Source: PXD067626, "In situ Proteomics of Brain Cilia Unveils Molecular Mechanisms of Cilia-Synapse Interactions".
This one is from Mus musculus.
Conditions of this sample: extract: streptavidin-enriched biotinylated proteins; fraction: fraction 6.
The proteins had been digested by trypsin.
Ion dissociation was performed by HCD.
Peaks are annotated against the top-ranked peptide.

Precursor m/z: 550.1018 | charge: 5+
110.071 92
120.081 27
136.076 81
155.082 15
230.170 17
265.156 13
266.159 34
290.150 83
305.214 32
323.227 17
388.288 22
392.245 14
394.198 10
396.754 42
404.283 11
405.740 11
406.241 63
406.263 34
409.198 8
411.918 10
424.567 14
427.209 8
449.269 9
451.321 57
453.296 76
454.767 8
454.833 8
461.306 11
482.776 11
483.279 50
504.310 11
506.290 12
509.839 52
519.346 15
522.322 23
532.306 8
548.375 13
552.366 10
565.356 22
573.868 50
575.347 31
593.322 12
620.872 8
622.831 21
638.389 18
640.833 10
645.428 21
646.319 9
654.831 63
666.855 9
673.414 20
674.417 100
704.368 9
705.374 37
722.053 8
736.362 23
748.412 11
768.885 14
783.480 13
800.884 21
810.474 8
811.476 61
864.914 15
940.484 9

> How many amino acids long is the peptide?
17 residues in total.

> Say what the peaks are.
imm Y (136.076); whole tag (305.214); y(4)++ (396.754); b(1) (406.263); y(5)++ (453.296); y(6)++ (509.839); b(2) (519.346); y(7)-NH3++ (565.356); y(7)++ (573.868); y(8)++ (638.389); b(8)-NH3++ (646.319); b(8)++ (654.831); y(14)+++ (705.374); b(9)++ (736.362); b(4) (748.412); b(10)++ (800.884); b(11)++ (864.914)

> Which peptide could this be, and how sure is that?
[+304.2071]-TLNDM[+15.9949]RQEYEQLIAK[+304.2071]NR
Probability correct: 0.99
Other possibilities: none in contention

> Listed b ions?
b1, b2, b4, b8, b9, b10 and b11.

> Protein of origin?
Keratin, type I cytoskeletal 9 (KRT9, P35527, Homo sapiens), residues 322 to 338.